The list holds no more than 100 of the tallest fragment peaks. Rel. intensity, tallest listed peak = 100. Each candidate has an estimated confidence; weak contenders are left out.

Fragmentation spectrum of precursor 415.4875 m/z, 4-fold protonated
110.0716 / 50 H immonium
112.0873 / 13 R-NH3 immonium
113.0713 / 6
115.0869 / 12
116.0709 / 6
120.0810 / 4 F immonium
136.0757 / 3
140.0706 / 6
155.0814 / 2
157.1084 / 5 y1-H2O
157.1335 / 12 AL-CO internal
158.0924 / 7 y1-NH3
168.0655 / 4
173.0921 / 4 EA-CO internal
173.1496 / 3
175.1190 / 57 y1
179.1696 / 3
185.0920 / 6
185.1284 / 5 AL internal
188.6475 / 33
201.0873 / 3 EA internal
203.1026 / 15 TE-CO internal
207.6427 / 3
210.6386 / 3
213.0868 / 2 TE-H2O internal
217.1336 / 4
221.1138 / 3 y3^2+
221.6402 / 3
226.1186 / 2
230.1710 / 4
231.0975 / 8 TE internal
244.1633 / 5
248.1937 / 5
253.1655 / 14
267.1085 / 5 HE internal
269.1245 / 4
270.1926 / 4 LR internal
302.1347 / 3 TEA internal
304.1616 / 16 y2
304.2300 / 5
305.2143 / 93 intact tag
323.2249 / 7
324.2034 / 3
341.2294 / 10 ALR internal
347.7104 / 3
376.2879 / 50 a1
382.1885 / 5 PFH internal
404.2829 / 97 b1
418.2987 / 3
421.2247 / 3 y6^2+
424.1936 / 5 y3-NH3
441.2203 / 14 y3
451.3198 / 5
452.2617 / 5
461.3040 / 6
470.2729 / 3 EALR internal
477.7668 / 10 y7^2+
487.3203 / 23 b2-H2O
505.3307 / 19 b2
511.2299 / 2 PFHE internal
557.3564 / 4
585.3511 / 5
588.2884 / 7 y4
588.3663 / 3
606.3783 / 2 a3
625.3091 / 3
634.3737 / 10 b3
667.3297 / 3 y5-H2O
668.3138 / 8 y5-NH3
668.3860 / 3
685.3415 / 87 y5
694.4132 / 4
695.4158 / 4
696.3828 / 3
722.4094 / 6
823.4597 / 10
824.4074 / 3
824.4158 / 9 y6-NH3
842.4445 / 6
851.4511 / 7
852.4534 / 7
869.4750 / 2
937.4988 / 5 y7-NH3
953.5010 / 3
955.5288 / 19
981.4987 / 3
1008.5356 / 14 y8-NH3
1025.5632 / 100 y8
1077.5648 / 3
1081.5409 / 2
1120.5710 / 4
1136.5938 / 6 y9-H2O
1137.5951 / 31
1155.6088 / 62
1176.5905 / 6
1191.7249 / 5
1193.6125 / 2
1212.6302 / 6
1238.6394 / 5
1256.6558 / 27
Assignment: [TMTpro]-VTEALRPFHER
Match probability: 99%
Other possibilities: none
Monoisotopic mass: 1657.9225 Da; Mass error: -1.0 ppm; Species: Python bivittatus; Observed mass: 1657.921 Da; Order not shown by the fragments: none

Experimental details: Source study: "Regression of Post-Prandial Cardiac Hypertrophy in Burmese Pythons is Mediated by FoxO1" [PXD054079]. The origin of the sample is Python bivittatus. Sample details: material: heart ventricle tissue; mixed: pooled feeding timepoints (TMT multiplex). Proteolysis: trypsin. Instrument used: Q Exactive HF-X. The software merged each recognised isotope cluster into one peak at charge 1.